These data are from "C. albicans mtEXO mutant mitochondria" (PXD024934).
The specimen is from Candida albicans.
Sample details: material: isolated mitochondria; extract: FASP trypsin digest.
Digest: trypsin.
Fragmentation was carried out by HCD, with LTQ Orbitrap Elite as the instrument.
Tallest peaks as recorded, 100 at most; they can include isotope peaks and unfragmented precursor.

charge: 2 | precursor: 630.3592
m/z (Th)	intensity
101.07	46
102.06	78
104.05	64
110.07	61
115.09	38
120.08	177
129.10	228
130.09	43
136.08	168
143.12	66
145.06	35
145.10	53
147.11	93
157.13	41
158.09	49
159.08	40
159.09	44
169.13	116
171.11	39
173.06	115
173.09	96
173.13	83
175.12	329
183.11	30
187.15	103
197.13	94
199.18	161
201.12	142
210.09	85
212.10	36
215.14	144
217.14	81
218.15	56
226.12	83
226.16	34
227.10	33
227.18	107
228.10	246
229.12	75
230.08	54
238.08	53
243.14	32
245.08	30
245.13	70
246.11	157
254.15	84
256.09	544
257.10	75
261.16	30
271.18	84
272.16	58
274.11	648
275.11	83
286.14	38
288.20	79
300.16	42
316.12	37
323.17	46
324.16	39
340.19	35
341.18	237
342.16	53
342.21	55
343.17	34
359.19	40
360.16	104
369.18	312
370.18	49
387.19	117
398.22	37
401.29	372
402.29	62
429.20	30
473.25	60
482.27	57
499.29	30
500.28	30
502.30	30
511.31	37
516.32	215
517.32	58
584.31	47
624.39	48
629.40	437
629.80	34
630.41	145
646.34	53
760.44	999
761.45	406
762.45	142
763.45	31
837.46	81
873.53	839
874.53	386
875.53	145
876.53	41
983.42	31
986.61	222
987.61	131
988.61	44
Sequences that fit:
* DGTLLMLDILR: very high
Mods: none
Bonds covered: 8 of 10
Source protein: Protoporphyrinogen oxidase (HEM14, A0A1D8PEF0)
Taxon: Candida albicans
Precursor neutral mass: 1258.704 Da
Stretches of unproven order: D1-G2, M6-L7
Ions assigned:
175.12 → y1
288.20 → y2
401.29 → y3
516.32 → y4
760.44 → y6
873.53 → y7
986.61 → y8
173.06 → b2
274.11 → b3
387.19 → b4
158.09 → y1-17
271.18 → y2-17
499.29 → y4-17
256.09 → b3-18
369.18 → b4-18
482.27 → b5-18
145.06 → a2
246.11 → a3
359.19 → a4
159.08 → int(GT)
187.15 → int(TL-28)
197.13 → int(TL-18)
199.18 → int(LL-28)
201.12 → int(LD-28)
215.14 → int(TL)
217.14 → int(LM-28)
227.18 → int(LL)
229.12 → int(LD)
245.13 → int(LM)
254.15 → int(GTL-18)
272.16 → int(GTL)
342.21 → int(LDI)
360.16 → int(MLD)
473.25 → int(LMLD)
104.05 → immonium M
257.10 → b3-18 M+1
275.11 → b3 M+1
370.18 → b4-18 M+1
402.29 → y3 M+1
517.32 → y4 M+1
761.45 → y6 M+1
762.45 → y6 M+2
763.45 → y6 M+3
874.53 → y7 M+1
875.53 → y7 M+2
876.53 → y7 M+3
987.61 → y8 M+1
988.61 → y8 M+2